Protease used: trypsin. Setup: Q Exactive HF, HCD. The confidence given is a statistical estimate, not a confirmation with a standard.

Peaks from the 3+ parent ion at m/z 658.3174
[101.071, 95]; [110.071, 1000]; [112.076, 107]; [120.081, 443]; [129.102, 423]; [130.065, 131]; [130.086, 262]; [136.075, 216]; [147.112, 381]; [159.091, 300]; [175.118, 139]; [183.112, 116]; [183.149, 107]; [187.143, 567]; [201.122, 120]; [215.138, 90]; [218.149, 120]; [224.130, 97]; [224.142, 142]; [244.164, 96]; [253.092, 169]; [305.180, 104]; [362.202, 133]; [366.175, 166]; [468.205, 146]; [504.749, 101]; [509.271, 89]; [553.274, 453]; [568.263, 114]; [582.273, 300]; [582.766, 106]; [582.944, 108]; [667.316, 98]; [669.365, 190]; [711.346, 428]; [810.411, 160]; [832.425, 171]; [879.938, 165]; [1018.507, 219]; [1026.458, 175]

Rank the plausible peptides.
LDHQVNFGDHVAMFGSAK (99%)

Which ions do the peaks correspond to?
110.071 = H immonium | 120.081 = F immonium | 711.346 = y7 | 129.102 = y1-H2O | 147.112 = y1 | 582.273 = y16+++ | 130.086 = y1-NH3 | 1026.458 = b9 | 253.092 = int DH | 366.175 = b3 | 810.411 = y8 | 362.202 = y4 | 201.122 = a2 | 218.149 = y2 | 305.180 = y3 | 667.316 = b12++ | 101.071 = Q immonium | 509.271 = y5